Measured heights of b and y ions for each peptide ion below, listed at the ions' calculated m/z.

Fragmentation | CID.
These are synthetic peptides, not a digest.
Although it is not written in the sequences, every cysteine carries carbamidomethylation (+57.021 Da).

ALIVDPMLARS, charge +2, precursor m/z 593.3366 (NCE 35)
	1001.545 0.280 y9
	924.522 0.160 b9
	888.461 0.900 y8
	853.485 0.090 b8
	789.392 1.000 y7
	740.401 0.040 b7
	674.365 0.970 y6
	577.313 0.030 y5
	557.818 0.030 y10^2
	540.815 0.410 b10^2
	512.308 0.450 b5
	501.276 0.530 y9^2
	446.272 0.060 y4
	444.734 0.010 y8^2
	397.281 0.270 b4
	395.200 0.040 y7^2
	337.686 0.020 y6^2
	333.188 0.090 y3
	298.213 0.400 b3
	262.151 0.070 y2
	185.128 0.120 b2

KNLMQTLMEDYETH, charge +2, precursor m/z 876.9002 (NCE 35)
	1624.698 0.310 y13
	1597.724 0.780 b13
	1510.655 0.260 y12
	1496.676 0.700 b12
	1397.571 0.390 y11
	1367.633 0.220 b11
	1266.531 0.380 y10
	1204.570 0.940 b10
	1138.472 0.910 y9
	1089.543 0.390 b9
	1037.424 0.550 y8
	960.501 0.400 b8
	924.340 1.000 y7
	829.460 0.580 b7
	812.853 0.310 y13^2
	799.365 0.090 b13^2
	793.300 0.630 y6
	755.831 0.030 y12^2
	748.842 0.030 b12^2
	716.376 0.190 b6
	699.289 0.140 y11^2
	684.320 0.040 b11^2
	664.257 0.550 y5
	633.769 0.050 y10^2
	615.328 0.210 b5
	602.789 0.030 b10^2
	569.740 0.030 y9^2
	549.230 0.580 y4
	545.275 0.010 b9^2
	519.216 0.020 y8^2
	487.270 0.160 b4
	386.167 0.090 y3
	356.229 0.090 b3
	257.124 0.150 y2

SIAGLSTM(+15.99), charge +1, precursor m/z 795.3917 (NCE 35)
	630.346 0.130 b7
	595.276 1.000 y6
	529.298 0.160 b6
	524.238 0.340 y5
	467.217 0.070 y4
	442.266 0.260 b5
	354.133 0.300 y3
	329.182 0.050 b4
	267.101 0.080 y2

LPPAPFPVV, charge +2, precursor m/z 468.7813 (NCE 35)
	819.476 1.000 b8
	726.419 0.055 y7
	720.408 0.055 b7
	623.355 0.491 b6
	558.329 0.291 y5
	461.276 0.036 y4
	379.234 0.327 b4
	314.207 0.400 y3
	217.155 0.036 y2
	211.144 0.055 b2